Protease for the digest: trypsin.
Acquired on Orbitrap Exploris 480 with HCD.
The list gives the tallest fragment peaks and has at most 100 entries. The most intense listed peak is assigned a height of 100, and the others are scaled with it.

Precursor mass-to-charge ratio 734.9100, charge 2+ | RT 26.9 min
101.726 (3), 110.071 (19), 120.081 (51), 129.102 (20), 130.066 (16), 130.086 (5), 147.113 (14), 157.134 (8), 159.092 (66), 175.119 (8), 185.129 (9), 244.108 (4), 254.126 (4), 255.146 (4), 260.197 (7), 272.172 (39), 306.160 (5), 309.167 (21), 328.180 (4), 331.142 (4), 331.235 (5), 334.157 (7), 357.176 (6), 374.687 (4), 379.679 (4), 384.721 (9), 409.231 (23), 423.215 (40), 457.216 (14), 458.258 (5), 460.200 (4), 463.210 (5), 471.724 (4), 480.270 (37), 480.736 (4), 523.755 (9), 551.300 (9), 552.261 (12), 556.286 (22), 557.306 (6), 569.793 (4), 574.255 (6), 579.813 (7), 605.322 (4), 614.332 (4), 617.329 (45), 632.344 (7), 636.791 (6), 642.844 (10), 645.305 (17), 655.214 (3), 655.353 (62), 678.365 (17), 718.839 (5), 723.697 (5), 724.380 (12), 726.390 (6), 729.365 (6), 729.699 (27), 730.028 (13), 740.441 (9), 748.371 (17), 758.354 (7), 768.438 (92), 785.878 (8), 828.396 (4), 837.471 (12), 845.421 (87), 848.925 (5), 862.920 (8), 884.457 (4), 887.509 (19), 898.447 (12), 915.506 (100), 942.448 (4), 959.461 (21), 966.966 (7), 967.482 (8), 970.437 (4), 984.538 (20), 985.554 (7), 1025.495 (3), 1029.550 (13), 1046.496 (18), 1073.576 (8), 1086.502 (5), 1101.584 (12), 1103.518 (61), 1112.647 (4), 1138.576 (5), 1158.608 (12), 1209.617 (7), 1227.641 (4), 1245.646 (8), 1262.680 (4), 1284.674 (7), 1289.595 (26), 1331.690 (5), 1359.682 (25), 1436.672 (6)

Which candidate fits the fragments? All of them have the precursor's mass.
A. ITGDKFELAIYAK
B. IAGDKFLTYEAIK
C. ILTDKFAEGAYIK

B (IAGDKFLTYEAIK).

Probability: 0.99
Peak identities: imm. F (120.08), y1-H2O (129.10), y1-NH3 (130.09), y1 (147.11), a2 (157.13), b2 (185.13), y2 (260.20), y3 (331.24), b4 (357.18), b10++ (569.79), y10++ (614.33), b6 (632.34), y11++ (642.84), y12++ (678.37), y6 (724.38), prec-NH3++ (726.39), y7 (837.47), y8 (984.54), y9 (1112.65), b10 (1138.58), b11 (1209.62), y11 (1284.67)
Another precursor seems to contribute: NRADVVLFWGSNPMHAHPR/3 at m/z 735.37, with y1 (175.12), y2 (272.17), y3 (409.23), b4 (457.22), y4 (480.27), b5 (556.29), y5 (617.33), b6 (655.35), y6 (748.37), b7 (768.44), y7 (845.42), b8 (915.51), y8 (959.46), y9 (1046.50), b9 (1101.58), y10 (1103.52), b10 (1158.61), y11 (1289.60), b12 (1359.68), y12 (1436.67)